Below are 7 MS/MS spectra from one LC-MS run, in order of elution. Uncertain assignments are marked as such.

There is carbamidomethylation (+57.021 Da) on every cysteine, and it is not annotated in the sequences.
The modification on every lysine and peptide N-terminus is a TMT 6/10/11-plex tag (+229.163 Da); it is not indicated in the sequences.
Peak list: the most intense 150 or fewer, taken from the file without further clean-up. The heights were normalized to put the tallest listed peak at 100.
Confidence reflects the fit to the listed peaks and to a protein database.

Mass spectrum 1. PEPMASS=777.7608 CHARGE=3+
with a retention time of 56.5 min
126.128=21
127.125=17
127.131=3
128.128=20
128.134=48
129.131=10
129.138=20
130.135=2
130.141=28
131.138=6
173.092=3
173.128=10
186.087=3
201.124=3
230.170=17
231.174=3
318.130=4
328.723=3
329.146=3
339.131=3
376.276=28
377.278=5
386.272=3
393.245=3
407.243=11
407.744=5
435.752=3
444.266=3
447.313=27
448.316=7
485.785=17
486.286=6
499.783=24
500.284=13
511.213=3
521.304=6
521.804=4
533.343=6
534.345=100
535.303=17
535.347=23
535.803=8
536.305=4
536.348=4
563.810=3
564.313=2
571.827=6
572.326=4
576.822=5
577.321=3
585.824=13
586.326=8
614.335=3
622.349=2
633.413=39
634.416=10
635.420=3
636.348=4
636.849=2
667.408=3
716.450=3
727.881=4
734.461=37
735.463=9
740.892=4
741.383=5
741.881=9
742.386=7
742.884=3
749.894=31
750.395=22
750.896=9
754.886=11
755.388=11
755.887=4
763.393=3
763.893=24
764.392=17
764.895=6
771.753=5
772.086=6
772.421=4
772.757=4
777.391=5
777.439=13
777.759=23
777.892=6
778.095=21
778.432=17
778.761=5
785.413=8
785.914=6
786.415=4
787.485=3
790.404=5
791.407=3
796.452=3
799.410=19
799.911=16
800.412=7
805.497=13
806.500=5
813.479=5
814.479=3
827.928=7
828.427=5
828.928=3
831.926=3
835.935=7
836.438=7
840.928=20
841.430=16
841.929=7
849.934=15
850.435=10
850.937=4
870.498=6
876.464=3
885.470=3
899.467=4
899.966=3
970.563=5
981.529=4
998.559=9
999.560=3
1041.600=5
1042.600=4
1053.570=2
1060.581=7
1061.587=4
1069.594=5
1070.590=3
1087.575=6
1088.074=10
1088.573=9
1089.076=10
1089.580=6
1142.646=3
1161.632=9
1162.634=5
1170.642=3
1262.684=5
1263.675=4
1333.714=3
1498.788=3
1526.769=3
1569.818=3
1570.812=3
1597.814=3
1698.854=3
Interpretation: RGQIEGQATTN(-17.03)GTATVSAK
Conf.: 70%
Not ruled out: none in contention
Peak assignments:
ion	m/z
y1	376.276
y2	447.313
y3	534.345
y4	633.413
y5	734.461
y6	805.497
y9	1060.581
y10	1161.632
y11	1262.684
y12	1333.714
b1	386.272
b5	813.479
b5++	407.243
b6	870.498
b6++	435.752
b7	998.559
b7++	499.783
b8	1069.594
b8++	535.303
b9	1170.642
b9++	585.824
b10++	636.348
b13	1526.769
b13++	763.893
b14	1597.814
b14++	799.410
b15	1698.854
b15++	849.934
b16++	899.467
y5-H2O	716.450
y6-H2O	787.485
b4-NH3	667.408
b5-NH3	796.452
b7-NH3	981.529
b9-H2O++	576.822
b13-H2O++	754.886
b14-H2O++	790.404
b15-H2O++	840.928
a7	970.563
a8	1041.600
a9	1142.646
a13	1498.788
a14	1569.818
p-H2O+++	771.753
p+++	777.759
internal AT	173.092
internal TV-CO	173.128
internal GQ	186.087
internal TV	201.124
whole tag	230.170
tag reporter	126.128
tag reporter	127.125
tag reporter	127.131
tag reporter	128.128
tag reporter	128.134
tag reporter	129.131
tag reporter	129.138
tag reporter	130.135
tag reporter	130.141
tag reporter	131.138
whole tag M+1	231.174
y1 M+1	377.278
b5++ M+1	407.744
y2 M+1	448.316
b7++ M+1	500.284
y3 M+1	535.347
b8++ M+1	535.803
b8++ M+2	536.305
y3 M+2	536.348
b9-H2O++ M+1	577.321
b9++ M+1	586.326
y4 M+1	634.416
y4 M+2	635.420
b10++ M+1	636.849
y5 M+1	735.463
b13-H2O++ M+1	755.388
b13-H2O++ M+2	755.887
b13++ M+1	764.392
b13++ M+2	764.895
p-H2O+++ M+1	772.086
p-H2O+++ M+2	772.421
p-H2O+++ M+3	772.757
p+++ M+1	778.095
p+++ M+2	778.432
p+++ M+3	778.761
b14++ M+1	799.911
b14++ M+2	800.412
y6 M+1	806.500
b5 M+1	814.479
b15-H2O++ M+1	841.430
b15-H2O++ M+2	841.929
b15++ M+1	850.435
b15++ M+2	850.937
b16++ M+1	899.966
b7 M+1	999.560
a8 M+1	1042.600
y9 M+1	1061.587
b8 M+1	1070.590
y10 M+1	1162.634
y11 M+1	1263.675
a14 M+1	1570.812

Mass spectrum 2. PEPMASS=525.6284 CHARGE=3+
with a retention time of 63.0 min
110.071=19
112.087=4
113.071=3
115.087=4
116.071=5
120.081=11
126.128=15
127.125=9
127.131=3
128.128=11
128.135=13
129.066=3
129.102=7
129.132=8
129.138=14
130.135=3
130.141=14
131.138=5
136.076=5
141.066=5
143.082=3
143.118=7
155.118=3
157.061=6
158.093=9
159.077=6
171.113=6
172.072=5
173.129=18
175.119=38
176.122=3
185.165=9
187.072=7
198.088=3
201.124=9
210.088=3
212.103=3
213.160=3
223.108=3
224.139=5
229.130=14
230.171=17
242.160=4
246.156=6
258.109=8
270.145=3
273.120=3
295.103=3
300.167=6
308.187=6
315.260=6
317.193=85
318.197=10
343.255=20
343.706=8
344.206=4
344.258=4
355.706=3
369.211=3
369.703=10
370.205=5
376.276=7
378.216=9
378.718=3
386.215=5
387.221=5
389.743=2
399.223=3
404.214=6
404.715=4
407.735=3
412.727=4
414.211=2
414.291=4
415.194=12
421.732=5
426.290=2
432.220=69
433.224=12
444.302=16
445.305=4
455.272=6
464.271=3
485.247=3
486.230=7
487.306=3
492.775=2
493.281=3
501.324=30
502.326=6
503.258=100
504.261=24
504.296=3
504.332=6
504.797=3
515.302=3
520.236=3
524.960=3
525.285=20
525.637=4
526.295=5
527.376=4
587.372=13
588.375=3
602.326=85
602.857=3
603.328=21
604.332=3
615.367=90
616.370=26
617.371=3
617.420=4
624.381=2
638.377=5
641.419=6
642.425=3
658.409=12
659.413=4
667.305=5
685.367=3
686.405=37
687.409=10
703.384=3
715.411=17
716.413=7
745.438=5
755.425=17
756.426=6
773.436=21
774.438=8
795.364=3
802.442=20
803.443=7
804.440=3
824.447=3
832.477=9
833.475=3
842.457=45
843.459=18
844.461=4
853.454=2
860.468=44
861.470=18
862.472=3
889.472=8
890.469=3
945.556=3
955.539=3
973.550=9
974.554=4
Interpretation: ITGNASSIVAN(+0.98)AAR
Conf.: 99%
Not ruled out: none in contention
Mods: deamidation on N11 | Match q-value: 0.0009
Peak assignments:
ion	m/z
y1	175.119
y2	246.156
y3	317.193
y4	432.220
y5	503.258
y6	602.326
y7	715.411
y8	802.442
y9	889.472
b1	343.255
b2	444.302
b3	501.324
b4	615.367
b5	686.405
b6	773.436
b7	860.468
b8	973.550
y1-NH3	158.093
y2-NH3	229.130
y3-NH3	300.167
y4-H2O	414.211
y4-NH3	415.194
y5-NH3	486.230
b2-H2O	426.290
b6-H2O	755.425
b7-H2O	842.457
b8-H2O	955.539
a1	315.260
a4	587.372
a5	658.409
a6	745.438
a7	832.477
a8	945.556
internal AA-CO	115.087
internal TG-H2O	141.066
internal AA	143.082
internal VA-CO	143.118
internal TG	159.077
internal VA	171.113
internal GN	172.072
internal SI-CO	173.129
internal IV-CO	185.165
internal AN(+0.98)	187.072
internal SI	201.124
internal IV	213.160
internal AN(+0.98)A	258.109
internal TGN	273.120
internal SSIV	387.221
internal IVAN(+0.98)	399.223
imm. R-NH3	112.087
whole tag	230.171
tag reporter	126.128
tag reporter	127.125
tag reporter	127.131
tag reporter	128.128
tag reporter	128.135
tag reporter	129.132
tag reporter	129.138
tag reporter	130.135
tag reporter	130.141
tag reporter	131.138
y1 M+1	176.122
y3 M+1	318.197
b1 M+1	344.258
y4 M+1	433.224
b2 M+1	445.305
b3 M+1	502.326
y5 M+1	504.261
a4 M+1	588.375
y6 M+1	603.328
y6 M+2	604.332
b4 M+1	616.370
b4 M+2	617.371
a5 M+1	659.413
b5 M+1	687.409
y7 M+1	716.413
b6-H2O M+1	756.426
b6 M+1	774.438
y8 M+1	803.443
y8 M+2	804.440
a7 M+1	833.475
b7-H2O M+1	843.459
b7-H2O M+2	844.461
b7 M+1	861.470
b7 M+2	862.472
y9 M+1	890.469
b8 M+1	974.554

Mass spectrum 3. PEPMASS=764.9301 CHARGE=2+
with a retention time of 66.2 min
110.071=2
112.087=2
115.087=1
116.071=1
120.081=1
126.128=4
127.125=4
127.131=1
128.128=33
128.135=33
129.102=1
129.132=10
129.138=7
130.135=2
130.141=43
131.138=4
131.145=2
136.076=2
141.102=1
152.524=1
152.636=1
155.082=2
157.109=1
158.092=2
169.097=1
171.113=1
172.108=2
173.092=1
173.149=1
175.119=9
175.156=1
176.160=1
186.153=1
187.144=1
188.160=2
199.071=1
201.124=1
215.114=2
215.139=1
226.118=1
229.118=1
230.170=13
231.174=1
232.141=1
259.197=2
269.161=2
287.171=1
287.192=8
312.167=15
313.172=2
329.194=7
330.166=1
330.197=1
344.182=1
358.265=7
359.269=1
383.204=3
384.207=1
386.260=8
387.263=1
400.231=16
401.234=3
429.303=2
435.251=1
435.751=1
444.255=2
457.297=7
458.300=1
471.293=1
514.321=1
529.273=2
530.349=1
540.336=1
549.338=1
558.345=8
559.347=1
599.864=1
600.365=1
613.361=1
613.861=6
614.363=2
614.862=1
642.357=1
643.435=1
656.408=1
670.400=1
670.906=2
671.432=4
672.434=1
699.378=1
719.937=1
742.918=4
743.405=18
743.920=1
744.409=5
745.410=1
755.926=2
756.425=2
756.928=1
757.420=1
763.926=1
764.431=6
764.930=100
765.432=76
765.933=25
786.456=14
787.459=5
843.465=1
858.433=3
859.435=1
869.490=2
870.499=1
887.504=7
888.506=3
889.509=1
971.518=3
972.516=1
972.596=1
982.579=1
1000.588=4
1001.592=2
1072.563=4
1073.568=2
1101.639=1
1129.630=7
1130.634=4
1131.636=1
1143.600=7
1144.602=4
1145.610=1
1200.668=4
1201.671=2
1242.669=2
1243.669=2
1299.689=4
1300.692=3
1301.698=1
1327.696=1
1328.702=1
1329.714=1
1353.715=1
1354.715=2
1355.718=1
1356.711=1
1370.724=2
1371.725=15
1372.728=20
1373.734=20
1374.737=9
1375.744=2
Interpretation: GVATIDTIEAPGR
Conf.: 99%
Not ruled out: none in contention
Mods: only the fixed ones | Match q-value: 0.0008
Peak assignments:
ion	m/z
y1	175.119
y2	232.141
y3	329.194
y4	400.231
y5	529.273
y6	642.357
y7	743.405
y8	858.433
y9	971.518
y10	1072.563
y11	1143.600
y12	1242.669
b1	287.192
b2	386.260
b3	457.297
b4	558.345
b5	671.432
b6	786.456
b7	887.504
b8	1000.588
b9	1129.630
b10	1200.668
y1-H2O	157.109
y1-NH3	158.092
y2-NH3	215.114
y3-NH3	312.167
y4-NH3	383.204
b4-H2O	540.336
b7-H2O	869.490
b8-H2O	982.579
a1	259.197
a2	358.265
a3	429.303
a4	530.349
a5	643.435
a8	972.596
a9	1101.639
p-H2O++	755.926
p++	764.930
internal AP-CO	141.102
internal PG	155.082
internal AP	169.097
internal VA	171.113
internal AT	173.092
internal TI-CO	187.144
internal ID-CO	201.124
internal TI	215.139
internal APG	226.118
internal ID	229.118
internal TID	330.166
internal TIE	344.182
imm. R-NH3	112.087
whole tag	230.170
tag reporter	126.128
tag reporter	127.125
tag reporter	127.131
tag reporter	128.128
tag reporter	128.135
tag reporter	129.132
tag reporter	129.138
tag reporter	130.135
tag reporter	130.141
tag reporter	131.138
tag reporter	131.145
whole tag M+1	231.174
y3-NH3 M+1	313.172
y3 M+1	330.197
a2 M+1	359.269
y4-NH3 M+1	384.207
b2 M+1	387.263
y4 M+1	401.234
b3 M+1	458.300
b4 M+1	559.347
b5 M+1	672.434
y7 M+1	744.409
y7 M+2	745.410
p-H2O++ M+1	756.425
p-H2O++ M+2	756.928
p-H2O++ M+3	757.420
p++ M+1	765.432
p++ M+2	765.933
b6 M+1	787.459
y8 M+1	859.435
b7-H2O M+1	870.499
b7 M+1	888.506
b7 M+2	889.509
y9 M+1	972.516
b8 M+1	1001.592
y10 M+1	1073.568
b9 M+1	1130.634
b9 M+2	1131.636
y11 M+1	1144.602
y11 M+2	1145.610
b10 M+1	1201.671
y12 M+1	1243.669

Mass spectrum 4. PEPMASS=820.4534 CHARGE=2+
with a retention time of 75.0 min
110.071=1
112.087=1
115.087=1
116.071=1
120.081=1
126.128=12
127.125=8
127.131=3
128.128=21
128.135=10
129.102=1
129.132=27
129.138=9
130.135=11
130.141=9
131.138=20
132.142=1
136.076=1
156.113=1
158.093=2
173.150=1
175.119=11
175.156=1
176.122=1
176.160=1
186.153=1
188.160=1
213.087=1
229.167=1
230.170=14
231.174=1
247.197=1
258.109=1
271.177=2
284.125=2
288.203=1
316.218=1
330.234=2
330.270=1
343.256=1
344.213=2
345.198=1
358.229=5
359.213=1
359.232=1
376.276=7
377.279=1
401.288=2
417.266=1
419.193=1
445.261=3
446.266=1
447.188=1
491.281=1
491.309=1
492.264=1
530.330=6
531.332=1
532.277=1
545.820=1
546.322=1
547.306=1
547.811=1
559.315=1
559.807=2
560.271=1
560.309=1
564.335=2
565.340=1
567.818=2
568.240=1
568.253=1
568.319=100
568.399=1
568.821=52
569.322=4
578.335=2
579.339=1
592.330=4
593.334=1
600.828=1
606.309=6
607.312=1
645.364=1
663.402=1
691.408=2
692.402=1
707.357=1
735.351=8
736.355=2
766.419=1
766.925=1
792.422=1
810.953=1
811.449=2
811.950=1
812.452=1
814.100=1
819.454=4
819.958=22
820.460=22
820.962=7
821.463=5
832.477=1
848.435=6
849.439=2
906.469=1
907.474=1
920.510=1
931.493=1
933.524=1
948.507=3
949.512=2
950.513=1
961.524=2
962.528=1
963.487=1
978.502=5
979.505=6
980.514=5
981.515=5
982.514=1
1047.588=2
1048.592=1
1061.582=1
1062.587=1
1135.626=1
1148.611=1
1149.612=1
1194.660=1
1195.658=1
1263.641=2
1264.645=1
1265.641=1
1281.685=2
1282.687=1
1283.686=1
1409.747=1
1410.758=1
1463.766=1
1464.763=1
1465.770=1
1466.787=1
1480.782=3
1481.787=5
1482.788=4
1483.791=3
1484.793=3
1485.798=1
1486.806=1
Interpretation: QSFVQELSDK as its M+1 isotope
Conf.: 90%
Not ruled out: none in contention
Mods: only the fixed ones
Peak assignments:
ion	m/z
y1	376.276
y3	578.335
y7	1047.588
y8	1194.660
y9	1281.685
b1	358.229
b2	445.261
b3	592.330
b6	948.507
b7	1061.582
b8	1148.611
b9	1263.641
a1	330.234
a2	417.266
a3	564.335
a6	920.510
p-H2O++	810.953
p-NH3++	811.449
p++	819.958
imm. F	120.081
whole tag	230.170
tag reporter	126.128
tag reporter	127.125
tag reporter	127.131
tag reporter	128.128
tag reporter	128.135
tag reporter	129.132
tag reporter	129.138
tag reporter	130.135
tag reporter	130.141
tag reporter	131.138
tag reporter M+1	132.142
whole tag M+1	231.174
b1 M+1	359.232
y1 M+1	377.279
b2 M+1	446.266
a3 M+1	565.340
y3 M+1	579.339
b3 M+1	593.334
p-NH3++ M+1	811.950
p-NH3++ M+2	812.452
p++ M+1	820.460
p++ M+2	820.962
p++ M+3	821.463
b6 M+1	949.512
b6 M+2	950.513
y7 M+1	1048.592
b7 M+1	1062.587
b8 M+1	1149.612
y8 M+1	1195.658
b9 M+1	1264.645
b9 M+2	1265.641
y9 M+1	1282.687
y9 M+2	1283.686

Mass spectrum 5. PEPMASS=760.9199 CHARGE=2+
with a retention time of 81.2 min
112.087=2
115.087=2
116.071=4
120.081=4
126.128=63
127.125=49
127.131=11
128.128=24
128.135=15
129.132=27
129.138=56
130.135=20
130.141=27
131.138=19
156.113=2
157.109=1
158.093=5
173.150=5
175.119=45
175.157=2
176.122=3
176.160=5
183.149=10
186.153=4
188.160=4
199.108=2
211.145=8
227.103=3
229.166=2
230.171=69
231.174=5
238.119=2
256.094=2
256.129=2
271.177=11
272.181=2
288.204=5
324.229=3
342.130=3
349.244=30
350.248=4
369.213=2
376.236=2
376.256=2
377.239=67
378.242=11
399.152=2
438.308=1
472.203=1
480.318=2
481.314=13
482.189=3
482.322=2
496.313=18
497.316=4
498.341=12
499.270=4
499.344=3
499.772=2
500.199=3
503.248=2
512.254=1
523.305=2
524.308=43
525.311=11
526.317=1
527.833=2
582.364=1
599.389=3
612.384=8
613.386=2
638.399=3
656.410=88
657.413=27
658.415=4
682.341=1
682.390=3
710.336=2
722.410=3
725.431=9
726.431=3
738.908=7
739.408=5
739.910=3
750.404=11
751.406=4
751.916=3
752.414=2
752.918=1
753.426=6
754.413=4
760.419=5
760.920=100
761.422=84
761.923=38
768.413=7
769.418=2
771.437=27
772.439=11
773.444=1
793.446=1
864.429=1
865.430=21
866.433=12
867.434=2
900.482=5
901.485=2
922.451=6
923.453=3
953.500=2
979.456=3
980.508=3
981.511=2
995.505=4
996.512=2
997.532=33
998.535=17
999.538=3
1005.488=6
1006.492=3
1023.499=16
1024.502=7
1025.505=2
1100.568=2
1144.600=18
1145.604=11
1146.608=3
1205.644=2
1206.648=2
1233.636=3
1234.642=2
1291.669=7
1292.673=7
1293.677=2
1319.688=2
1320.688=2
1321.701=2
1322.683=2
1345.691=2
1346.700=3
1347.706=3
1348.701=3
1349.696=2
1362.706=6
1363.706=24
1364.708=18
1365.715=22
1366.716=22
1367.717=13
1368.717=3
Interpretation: FFPEN(+0.98)GTPILR
Conf.: 99%
Not ruled out: none in contention
Mods: deamidation on N5 | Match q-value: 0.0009
Peak assignments:
ion	m/z
y1	175.119
y2	288.204
y4	498.341
y5	599.389
y6	656.410
y7	771.437
y8	900.482
y9	997.532
y9++	499.270
y10	1144.600
b1	377.239
b2	524.308
b4	750.404
b5	865.430
b6	922.451
b7	1023.499
b9	1233.636
y1-H2O	157.109
y1-NH3	158.093
y2-NH3	271.177
y4-NH3	481.314
y5-NH3	582.364
y6-H2O	638.399
y7-H2O	753.426
y7-NH3	754.413
y9-NH3	980.508
b7-H2O	1005.488
a1	349.244
a2	496.313
a4	722.410
a7	995.505
a9	1205.644
p++	760.920
internal PI-CO	183.149
internal TP	199.108
internal PI	211.145
internal PE	227.103
internal GTP-H2O	238.119
internal GTP	256.129
internal PIL	324.229
internal PEN(+0.98)	342.130
internal GTPI	369.213
internal PEN(+0.98)G	399.152
internal PEN(+0.98)GT	500.199
imm. R-NH3	112.087
imm. F	120.081
whole tag	230.171
tag reporter	126.128
tag reporter	127.125
tag reporter	127.131
tag reporter	128.128
tag reporter	128.135
tag reporter	129.132
tag reporter	129.138
tag reporter	130.135
tag reporter	130.141
tag reporter	131.138
y1 M+1	176.122
whole tag M+1	231.174
y2-NH3 M+1	272.181
a1 M+1	350.248
b1 M+1	378.242
y4-NH3 M+1	482.322
a2 M+1	497.316
y4 M+1	499.344
y9++ M+1	499.772
b2 M+1	525.311
b2 M+2	526.317
y6 M+1	657.413
y6 M+2	658.415
b4 M+1	751.406
b4 M+2	752.414
p++ M+1	761.422
p++ M+2	761.923
y7 M+1	772.439
y7 M+2	773.444
b5 M+1	866.433
b5 M+2	867.434
y8 M+1	901.485
b6 M+1	923.453
y9-NH3 M+1	981.511
a7 M+1	996.512
y9 M+1	998.535
y9 M+2	999.538
b7-H2O M+1	1006.492
b7 M+1	1024.502
b7 M+2	1025.505
y10 M+1	1145.604
y10 M+2	1146.608
a9 M+1	1206.648
b9 M+1	1234.642

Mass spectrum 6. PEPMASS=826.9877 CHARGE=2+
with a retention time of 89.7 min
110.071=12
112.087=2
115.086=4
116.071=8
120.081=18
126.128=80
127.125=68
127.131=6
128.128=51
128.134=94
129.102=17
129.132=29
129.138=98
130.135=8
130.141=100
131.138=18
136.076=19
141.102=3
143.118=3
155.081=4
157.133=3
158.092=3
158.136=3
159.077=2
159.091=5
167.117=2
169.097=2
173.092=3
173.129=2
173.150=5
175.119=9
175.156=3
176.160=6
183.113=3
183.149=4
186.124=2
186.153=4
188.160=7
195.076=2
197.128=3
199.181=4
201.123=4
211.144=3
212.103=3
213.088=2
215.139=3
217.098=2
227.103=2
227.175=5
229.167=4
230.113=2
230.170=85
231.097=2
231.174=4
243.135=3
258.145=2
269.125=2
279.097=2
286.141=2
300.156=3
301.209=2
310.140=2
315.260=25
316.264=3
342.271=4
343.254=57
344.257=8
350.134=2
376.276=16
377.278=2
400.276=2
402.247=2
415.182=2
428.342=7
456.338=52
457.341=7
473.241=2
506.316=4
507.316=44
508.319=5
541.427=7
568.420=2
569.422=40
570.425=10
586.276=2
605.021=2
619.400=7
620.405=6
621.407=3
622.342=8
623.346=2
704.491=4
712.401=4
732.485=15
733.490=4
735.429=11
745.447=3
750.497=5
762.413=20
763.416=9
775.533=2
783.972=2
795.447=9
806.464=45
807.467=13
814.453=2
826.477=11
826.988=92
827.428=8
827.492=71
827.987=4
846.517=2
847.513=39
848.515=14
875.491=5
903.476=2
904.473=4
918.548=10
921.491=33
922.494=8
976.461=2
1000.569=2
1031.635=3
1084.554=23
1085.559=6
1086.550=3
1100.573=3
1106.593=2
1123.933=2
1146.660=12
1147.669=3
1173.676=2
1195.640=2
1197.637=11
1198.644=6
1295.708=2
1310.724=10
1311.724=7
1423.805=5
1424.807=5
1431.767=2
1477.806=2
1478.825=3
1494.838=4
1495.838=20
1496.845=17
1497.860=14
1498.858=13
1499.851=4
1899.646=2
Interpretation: LLLYN(+0.98)ALDMK
Conf.: 99%
Not ruled out: none in contention
Mods: deamidation on N5 | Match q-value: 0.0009
Peak assignments:
ion	m/z
y1	376.276
y2	507.316
y3	622.342
y4	735.429
y5	806.464
y6	921.491
y7	1084.554
y8	1197.637
y9	1310.724
b1	343.254
b2	456.338
b3	569.422
b4	732.485
b5	847.513
b6	918.548
b7	1031.635
b8	1146.660
y6-H2O	903.476
y6-NH3	904.473
a1	315.260
a2	428.342
a3	541.427
a4	704.491
p++	826.988
internal LL-CO	199.181
internal LL	227.175
internal YN(+0.98)	279.097
internal N(+0.98)AL	300.156
internal YN(+0.98)A	350.134
internal N(+0.98)ALD	415.182
imm. Y	136.076
whole tag	230.170
tag reporter	126.128
tag reporter	127.125
tag reporter	127.131
tag reporter	128.128
tag reporter	128.134
tag reporter	129.132
tag reporter	129.138
tag reporter	130.135
tag reporter	130.141
tag reporter	131.138
whole tag M+1	231.174
a1 M+1	316.264
b1 M+1	344.257
y1 M+1	377.278
b2 M+1	457.341
y2 M+1	508.319
b3 M+1	570.425
y3 M+1	623.346
b4 M+1	733.490
y5 M+1	807.467
p++ M+1	827.492
p++ M+2	827.987
b5 M+1	848.515
y6 M+1	922.494
y7 M+1	1085.559
y7 M+2	1086.550
b8 M+1	1147.669
y8 M+1	1198.644
y9 M+1	1311.724

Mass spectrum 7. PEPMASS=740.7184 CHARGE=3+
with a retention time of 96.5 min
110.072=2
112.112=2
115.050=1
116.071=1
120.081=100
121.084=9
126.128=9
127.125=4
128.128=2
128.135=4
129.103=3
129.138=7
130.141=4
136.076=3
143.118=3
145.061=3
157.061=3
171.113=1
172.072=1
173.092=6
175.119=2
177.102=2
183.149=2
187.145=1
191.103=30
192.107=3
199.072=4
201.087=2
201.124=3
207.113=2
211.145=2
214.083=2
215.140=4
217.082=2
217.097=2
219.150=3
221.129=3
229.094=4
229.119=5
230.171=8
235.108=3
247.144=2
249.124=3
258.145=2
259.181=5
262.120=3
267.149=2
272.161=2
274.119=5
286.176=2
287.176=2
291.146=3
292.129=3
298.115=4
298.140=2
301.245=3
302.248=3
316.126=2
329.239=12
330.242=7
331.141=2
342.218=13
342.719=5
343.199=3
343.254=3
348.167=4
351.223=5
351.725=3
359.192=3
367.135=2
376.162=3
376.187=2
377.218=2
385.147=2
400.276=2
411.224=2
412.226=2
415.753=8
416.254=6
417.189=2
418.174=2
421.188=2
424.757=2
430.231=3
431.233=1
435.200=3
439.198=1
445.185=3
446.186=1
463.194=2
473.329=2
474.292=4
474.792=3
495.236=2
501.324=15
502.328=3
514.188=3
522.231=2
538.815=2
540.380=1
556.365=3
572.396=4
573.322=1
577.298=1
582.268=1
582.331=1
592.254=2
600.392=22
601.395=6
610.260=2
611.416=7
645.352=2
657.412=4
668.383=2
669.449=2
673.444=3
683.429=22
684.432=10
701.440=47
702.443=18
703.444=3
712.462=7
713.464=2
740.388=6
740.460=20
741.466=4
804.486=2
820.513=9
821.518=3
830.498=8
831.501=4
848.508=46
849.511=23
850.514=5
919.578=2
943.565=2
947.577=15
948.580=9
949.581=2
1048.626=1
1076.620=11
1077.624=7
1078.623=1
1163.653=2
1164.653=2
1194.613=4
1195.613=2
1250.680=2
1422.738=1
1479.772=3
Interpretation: LGTVTFVESSGGGGFFSGLTA
Conf.: 99%
Not ruled out: none in contention
Mods: only the fixed ones | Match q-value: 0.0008 | Specificity: one end was not made by the enzyme
Peak assignments:
ion	m/z
y2	191.103
b1	343.254
b2	400.276
b3	501.324
b4	600.392
b5	701.440
b6	848.508
b7	947.577
b8	1076.620
b9	1163.653
b10	1250.680
y2-H2O	173.092
y3-H2O	286.176
y4-H2O	343.199
y5-H2O	430.231
y6-H2O	577.298
b5-H2O	683.429
b6-H2O	830.498
a3	473.329
a4	572.396
a5	673.444
a6	820.513
a7	919.578
a8	1048.626
internal GG	115.050
internal GL-CO	143.118
internal SG	145.061
internal GL	171.113
internal GGG	172.072
internal LT-CO	187.145
internal ES-H2O	199.072
internal TV	201.124
internal FS-CO	207.113
internal LT	215.140
internal ES	217.082
internal FS-H2O	217.097
internal FV-CO	219.150
internal TF-CO	221.129
internal GGGG	229.094
internal VE	229.119
internal FS	235.108
internal FV	247.144
internal TF	249.124
internal GTV	258.145
internal GGF	262.120
internal GLT	272.161
internal FSG-H2O	274.119
internal FSG	292.129
internal GTVT	359.192
internal FVE	376.187
internal GFFS	439.198
imm. F	120.081
whole tag	230.171
tag reporter	126.128
tag reporter	127.125
tag reporter	128.128
tag reporter	128.135
tag reporter	129.138
tag reporter	130.141
imm. F M+1	121.084
y2 M+1	192.107
y5-H2O M+1	431.233
b3 M+1	502.328
b4 M+1	601.395
b5-H2O M+1	684.432
b5 M+1	702.443
b5 M+2	703.444
a6 M+1	821.518
b6-H2O M+1	831.501
b6 M+1	849.511
b6 M+2	850.514
b7 M+1	948.580
b7 M+2	949.581
b8 M+1	1077.624
b8 M+2	1078.623
b9 M+1	1164.653

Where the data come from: Organism(s): Synechococcus elongatus PCC 7942 = FACHB-805. Pellet and supernatant proteins chloroform-methanol extracted, trypsin digested, TMT labelled and fractionated; nano C18 Reprosil column, 180 min ACN gradient, Orbitrap Fusion Lumos DDA top20 HCD. The sample: strain: PCC 7942; time: dawn; extract: soluble supernatant fraction. Cleaved with trypsin. MS2 spectra: HCD, acquired on Orbitrap Fusion Lumos.